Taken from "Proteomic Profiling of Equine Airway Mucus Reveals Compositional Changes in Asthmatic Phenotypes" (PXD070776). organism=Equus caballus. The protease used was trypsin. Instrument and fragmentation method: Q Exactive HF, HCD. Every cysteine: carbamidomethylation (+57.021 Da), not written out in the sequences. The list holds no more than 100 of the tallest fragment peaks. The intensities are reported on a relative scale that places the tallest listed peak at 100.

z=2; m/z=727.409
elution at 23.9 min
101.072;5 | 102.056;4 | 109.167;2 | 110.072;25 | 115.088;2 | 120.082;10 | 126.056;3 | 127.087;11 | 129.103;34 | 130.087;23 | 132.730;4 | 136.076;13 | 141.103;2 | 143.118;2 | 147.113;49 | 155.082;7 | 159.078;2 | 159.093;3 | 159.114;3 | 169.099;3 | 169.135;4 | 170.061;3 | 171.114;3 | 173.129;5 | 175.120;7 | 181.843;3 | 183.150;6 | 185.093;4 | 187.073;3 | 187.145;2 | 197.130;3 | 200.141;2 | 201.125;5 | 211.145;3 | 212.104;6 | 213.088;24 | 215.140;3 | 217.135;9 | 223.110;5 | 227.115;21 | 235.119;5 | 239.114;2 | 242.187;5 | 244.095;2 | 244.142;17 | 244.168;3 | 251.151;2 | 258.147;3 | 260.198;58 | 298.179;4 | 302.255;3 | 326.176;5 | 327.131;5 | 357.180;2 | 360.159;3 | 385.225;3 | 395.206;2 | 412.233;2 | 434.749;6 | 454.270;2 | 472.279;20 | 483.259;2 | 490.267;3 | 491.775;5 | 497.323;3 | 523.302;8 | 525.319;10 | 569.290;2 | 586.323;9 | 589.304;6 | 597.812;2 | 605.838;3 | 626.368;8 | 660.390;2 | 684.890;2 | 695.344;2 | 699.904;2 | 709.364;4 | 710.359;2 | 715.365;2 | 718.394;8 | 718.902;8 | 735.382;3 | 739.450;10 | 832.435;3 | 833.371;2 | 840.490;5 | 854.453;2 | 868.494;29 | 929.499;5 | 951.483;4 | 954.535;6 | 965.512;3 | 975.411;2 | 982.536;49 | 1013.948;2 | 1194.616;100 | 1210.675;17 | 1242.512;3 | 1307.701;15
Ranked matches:
* SRPAITLENPDIK: confident
Molecular formula: C63H108N18O21 | Backbone bonds with an ion: 9 of 12 | From protein: NADH-cytochrome b5 reductase (CYB5R3, A0A9L0SKQ3) | Measured neutral mass: 1452.803 Da
Assignments: 102.056 = immonium E, 129.103 = y1-H2O, 130.087 = y1-NH3, 141.103 = PA-CO internal, 147.113 = y1, 169.099 = PA internal, 185.093 = PD-CO internal, 187.145 = IT-CO internal, 197.130 = IT-H2O internal, 212.104 = NP internal, 213.088 = PD internal, 215.140 = IT internal, 227.115 = b2-NH3, 242.187 = y2-H2O, 244.095 = EN internal, 244.142 = b2, 260.198 = y2, 326.176 = PDI internal, 327.131 = NPD internal, 357.180 = LEN internal, 395.206 = b4-NH3, 412.233 = b4, 434.749 = b8(2+), 454.270 = y4-H2O, 472.279 = y4, 483.259 = b9-NH3(2+), 491.775 = b9(2+), 497.323 = a5, 525.319 = b5, 586.323 = y5, 589.304 = b11-NH3(2+), 597.812 = b11(2+), 605.838 = y11(2+), 626.368 = b6, 715.365 = y6, 718.902 = precursor-NH3(2+), 739.450 = b7, 868.494 = b8, 929.499 = y8, 954.535 = a9, 965.512 = b9-NH3, 982.536 = b9, 1194.616 = b11, 1210.675 = y11, 1307.701 = b12